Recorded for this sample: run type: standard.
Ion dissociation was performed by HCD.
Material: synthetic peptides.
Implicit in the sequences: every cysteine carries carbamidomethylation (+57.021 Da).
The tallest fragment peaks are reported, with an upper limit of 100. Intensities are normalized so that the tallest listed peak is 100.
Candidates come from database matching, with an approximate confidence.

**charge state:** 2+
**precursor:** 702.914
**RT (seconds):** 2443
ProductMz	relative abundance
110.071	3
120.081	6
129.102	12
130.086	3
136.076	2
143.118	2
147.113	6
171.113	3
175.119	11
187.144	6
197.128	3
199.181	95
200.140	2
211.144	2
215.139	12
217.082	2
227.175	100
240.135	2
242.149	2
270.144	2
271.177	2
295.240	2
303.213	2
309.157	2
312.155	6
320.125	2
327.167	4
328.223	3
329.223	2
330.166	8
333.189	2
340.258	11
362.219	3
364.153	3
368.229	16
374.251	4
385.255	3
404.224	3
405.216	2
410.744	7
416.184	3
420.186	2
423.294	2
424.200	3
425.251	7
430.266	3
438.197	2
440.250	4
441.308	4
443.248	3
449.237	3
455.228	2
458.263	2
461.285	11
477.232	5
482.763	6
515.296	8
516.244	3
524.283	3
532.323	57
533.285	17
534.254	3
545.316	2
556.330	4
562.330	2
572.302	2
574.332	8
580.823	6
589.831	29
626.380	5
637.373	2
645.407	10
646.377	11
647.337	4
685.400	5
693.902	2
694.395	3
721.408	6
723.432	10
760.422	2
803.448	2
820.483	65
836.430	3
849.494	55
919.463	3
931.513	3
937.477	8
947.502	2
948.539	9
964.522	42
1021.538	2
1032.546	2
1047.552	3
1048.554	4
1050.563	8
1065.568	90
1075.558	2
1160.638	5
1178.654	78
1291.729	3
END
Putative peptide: IIITDFGLASARK
Match confidence: almost certain, 99%
PTMs: none
Share of listed intensity explained: 76%
Observed mass: 1403.813 Da
Peak labels: F immonium 120.081, y1-H2O 129.102, y1-NH3 130.086, int GL-CO 143.118, y1 147.113, int GL 171.113, int IT-CO 187.144, int IT-H2O 197.128, a2 199.181, int IT 215.139, int TD 217.082, b2 227.175, int GLA 242.149, y2 303.213, int ITD-H2O 312.155, int DFG 320.125, int IIT 328.223, int ITD 330.166, b3 340.258, int TDF 364.153, y3 374.251, b4-H2O 423.294, y8²⁺ 425.251, b4 441.308, int IITD 443.248, y4 461.285, int ITDF 477.232, y9²⁺ 482.763, y5-NH3 515.296, y10-H2O²⁺ 524.283, y5 532.323, y10²⁺ 533.285, b5 556.330, y11-H2O²⁺ 580.823, y11²⁺ 589.831, y12-H2O²⁺ 637.373, y6 645.407, y12²⁺ 646.377, b6-H2O 685.400, p-H2O²⁺ 693.902, p-NH3²⁺ 694.395, b7 760.422, y8 849.494, y9-NH3 947.502, y9 964.522, y10-H2O 1047.552, y10-NH3 1048.554, y10 1065.568, y11-H2O 1160.638, y11 1178.654, y12 1291.729